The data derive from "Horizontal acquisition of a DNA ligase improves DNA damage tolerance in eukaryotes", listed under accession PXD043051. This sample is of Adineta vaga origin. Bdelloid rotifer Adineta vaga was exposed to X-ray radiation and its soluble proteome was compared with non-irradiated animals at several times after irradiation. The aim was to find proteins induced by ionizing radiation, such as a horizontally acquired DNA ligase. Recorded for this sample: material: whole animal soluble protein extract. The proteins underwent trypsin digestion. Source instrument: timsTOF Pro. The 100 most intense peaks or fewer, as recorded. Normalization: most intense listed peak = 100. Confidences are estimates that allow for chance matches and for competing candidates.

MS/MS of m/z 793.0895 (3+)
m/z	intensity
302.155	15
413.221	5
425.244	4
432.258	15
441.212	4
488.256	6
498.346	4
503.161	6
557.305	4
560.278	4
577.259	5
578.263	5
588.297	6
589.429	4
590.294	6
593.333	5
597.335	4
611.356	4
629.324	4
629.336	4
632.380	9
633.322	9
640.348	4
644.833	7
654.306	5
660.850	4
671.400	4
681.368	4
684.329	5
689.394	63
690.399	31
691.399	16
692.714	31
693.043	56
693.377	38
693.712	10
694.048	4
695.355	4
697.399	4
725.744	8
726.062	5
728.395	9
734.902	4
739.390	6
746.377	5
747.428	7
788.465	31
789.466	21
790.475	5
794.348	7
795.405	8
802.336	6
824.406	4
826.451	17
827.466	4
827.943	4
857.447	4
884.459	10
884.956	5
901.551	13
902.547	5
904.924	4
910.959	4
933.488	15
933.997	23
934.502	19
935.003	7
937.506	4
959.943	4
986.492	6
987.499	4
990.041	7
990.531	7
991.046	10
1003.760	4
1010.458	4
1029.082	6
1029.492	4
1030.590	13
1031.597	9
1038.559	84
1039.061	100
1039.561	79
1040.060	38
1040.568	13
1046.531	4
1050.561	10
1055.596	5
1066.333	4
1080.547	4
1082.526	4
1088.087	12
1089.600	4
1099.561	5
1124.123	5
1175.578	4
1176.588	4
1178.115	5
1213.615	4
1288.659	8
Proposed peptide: MAVPIVDC[Carbamidomethyl]VLGGIELVGSIVGTR + a sodium ion in place of a proton (+21.982 Da) (site open), 0.90
Peak labels: 1039.061 = y20^2 iso1, 1038.559 = y20^2, 1039.561 = y20^2 iso2, 689.394 = y7, 693.043 = y20^3 iso1, 1040.060 = y20^2 iso3, 693.377 = y20^3 iso2, 692.714 = y20^3, 690.399 = y7 iso1, 788.465 = y8, 933.997 = y18^2 iso1, 789.466 = y8 iso1, 934.502 = y18^2 iso2, 826.451 = y16^2, 691.399 = y7 iso2, 933.488 = y18^2, 302.155 = b3, 432.258 = y4, 901.551 = y9, 1088.087 = y21^2, 693.712 = y20^3 iso3, 632.380 = y6, 935.003 = y18^2 iso3, 990.041 = y19^2, 790.475 = y8 iso2, 902.547 = y9 iso1, 640.348 = y13^2, 1080.547 = b10-H2O, 611.356 = b6